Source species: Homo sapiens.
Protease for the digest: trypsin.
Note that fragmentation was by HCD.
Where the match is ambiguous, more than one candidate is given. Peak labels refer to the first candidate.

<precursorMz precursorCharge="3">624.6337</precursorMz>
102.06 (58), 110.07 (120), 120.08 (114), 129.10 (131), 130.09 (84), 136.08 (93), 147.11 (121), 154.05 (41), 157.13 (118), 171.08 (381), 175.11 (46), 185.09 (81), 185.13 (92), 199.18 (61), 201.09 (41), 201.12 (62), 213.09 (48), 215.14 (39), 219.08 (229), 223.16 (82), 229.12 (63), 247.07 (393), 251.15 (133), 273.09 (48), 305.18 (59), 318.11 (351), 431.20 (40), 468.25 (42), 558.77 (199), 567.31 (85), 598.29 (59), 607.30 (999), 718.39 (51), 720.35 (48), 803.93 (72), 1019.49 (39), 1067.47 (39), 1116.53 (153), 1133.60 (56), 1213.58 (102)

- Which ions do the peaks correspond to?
  147.11 = y1, 305.18 = y3, 468.25 = y4, 718.39 = y6, 1116.53 = y10, 558.77 = y10(2+), 1213.58 = y11, 607.30 = y11(2+), 247.07 = b2, 318.11 = b3, 431.20 = b4, 129.10 = y1-H2O, 130.09 = y1-NH3, 201.12 = y2-NH3, 598.29 = y11-H2O(2+), 219.08 = a2, 157.13 = int AI-CO, 185.09 = int DP-CO, 185.13 = int AI, 213.09 = int DP, 223.16 = int HL-CO, 229.12 = int LD, 251.15 = int HL, 110.07 = immonium H, 136.08 = immonium Y

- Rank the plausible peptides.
  N(deam)MAILDPPDADHLYSAK, 0.99

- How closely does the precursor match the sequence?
  The m/z calculates to 624.6330, so the error is +1.2 ppm.

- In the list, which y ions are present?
  y1, y3, y4, y6, y10 and y11.